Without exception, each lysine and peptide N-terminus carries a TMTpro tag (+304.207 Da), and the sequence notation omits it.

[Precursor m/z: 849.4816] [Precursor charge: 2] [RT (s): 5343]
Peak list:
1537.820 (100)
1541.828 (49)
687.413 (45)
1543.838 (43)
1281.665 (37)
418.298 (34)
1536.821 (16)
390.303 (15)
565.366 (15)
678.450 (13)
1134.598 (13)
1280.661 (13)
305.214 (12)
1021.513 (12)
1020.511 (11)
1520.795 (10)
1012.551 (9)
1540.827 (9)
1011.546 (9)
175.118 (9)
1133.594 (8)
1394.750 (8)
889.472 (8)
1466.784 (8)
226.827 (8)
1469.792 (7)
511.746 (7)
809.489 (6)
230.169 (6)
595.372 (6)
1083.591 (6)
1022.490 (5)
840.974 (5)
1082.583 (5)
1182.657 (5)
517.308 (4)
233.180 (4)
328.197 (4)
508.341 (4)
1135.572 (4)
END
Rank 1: LFLMSDAVTAGLR
Certainty: very high
Modified residues: only the fixed ones
Molecular formula: C70[13C]7H129N17[15N]2O21S
Intensity explained: 41%
Backbone bonds with an ion: 8 of 12
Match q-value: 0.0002
Measured neutral mass: 1696.949 Da
Order not shown by the fragments: S5-D6, T9-L12
Ion assignments: 175.118 is y1; 305.214 is cleaved tag; 328.197 is y3-NH3; 390.303 is a1; 418.298 is b1; 517.308 is y5; 565.366 is b2; 678.450 is b3; 687.413 is y7; 809.489 is b4; 840.974 is precursor-NH3^2; 889.472 is y9; 1011.546 is b6; 1012.551 is b6 iso1; 1020.511 is y10; 1021.513 is y10 iso1; 1082.583 is b7; 1083.591 is b7 iso1; 1133.594 is y11; 1280.661 is y12

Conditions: Enzyme used for proteolysis: trypsin. Which instrument? Orbitrap Fusion Lumos.